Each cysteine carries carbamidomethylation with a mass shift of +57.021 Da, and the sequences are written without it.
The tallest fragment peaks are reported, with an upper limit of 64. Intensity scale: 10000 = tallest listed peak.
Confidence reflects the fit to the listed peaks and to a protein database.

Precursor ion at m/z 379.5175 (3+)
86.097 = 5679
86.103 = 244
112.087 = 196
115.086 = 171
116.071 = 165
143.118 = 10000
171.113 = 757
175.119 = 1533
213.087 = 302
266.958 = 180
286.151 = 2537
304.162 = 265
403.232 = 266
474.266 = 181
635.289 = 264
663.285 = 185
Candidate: REDLGDFER
Conf.: good, 90%
PTMs: none
Calculated monoisotopic mass: 1135.5258 Da
Precursor error: +4.3 ppm
Bonds covered: 3 of 8
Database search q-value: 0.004
Source protein: CN hydrolase domain-containing protein (MTE01_28570, A0A4Y3QP46)
Residues: 252-260
Precursor neutral mass: 1135.531 Da
Assignments: 86.097 is imm. L/I; 112.087 is imm. R-NH3; 143.118 is LG-CO internal; 171.113 is LG internal; 175.119 is y1; 286.151 is b2; 304.162 is y2

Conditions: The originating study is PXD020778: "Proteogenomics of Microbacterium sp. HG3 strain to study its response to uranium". The sample originates from Microbacterium sp. The sample: strain: HG3. enzyme=trypsin. MS used: Q Exactive HF.